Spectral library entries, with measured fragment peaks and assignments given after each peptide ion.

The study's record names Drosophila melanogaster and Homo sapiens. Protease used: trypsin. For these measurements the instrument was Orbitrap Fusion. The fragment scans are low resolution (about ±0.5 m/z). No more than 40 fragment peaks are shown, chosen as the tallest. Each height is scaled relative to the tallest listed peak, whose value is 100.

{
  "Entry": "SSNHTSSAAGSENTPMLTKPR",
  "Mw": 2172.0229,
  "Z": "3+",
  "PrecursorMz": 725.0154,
  "masses": [129.0, 147.0, 172.9, 421.8, 441.8, 472.2, 476.1, 501.0, 527.3, 549.6, 614.2, 615.3, 630.9, 660.4, 666.0, 666.9, 683.3, 697.4, 707.4, 713.2, 715.5, 716.7, 718.8, 719.5, 754.2, 772.2, 773.5, 780.2, 822.9, 823.9, 825.1, 842.3, 843.3, 844.3, 850.6, 857.4, 865.6, 900.4, 960.5, 987.4],
  "heights": [26, 17, 14, 57, 13, 16, 13, 16, 23, 11, 39, 13, 11, 12, 37, 16, 13, 23, 15, 53, 15, 12, 56, 18, 14, 18, 19, 14, 11, 21, 12, 100, 48, 20, 18, 13, 13, 21, 13, 13],
  "label": ["", "a2+", "", "y7++", "b10-H2O++", "y8++", "", "y4+", "b5+", "b12-H2O++ or y16+++", "b6+ or y5+", "", "", "", "y12++", "", "b7-H2O+", "", "", "", "", "", "precursor-H2O+++", "", "b8-H2O+", "b8+", "", "b16++ or y15++", "", "y16++", "", "y7+", "", "", "", "", "y17-H2O++", "b10+", "", "b11+"]
}
Match confidence: very high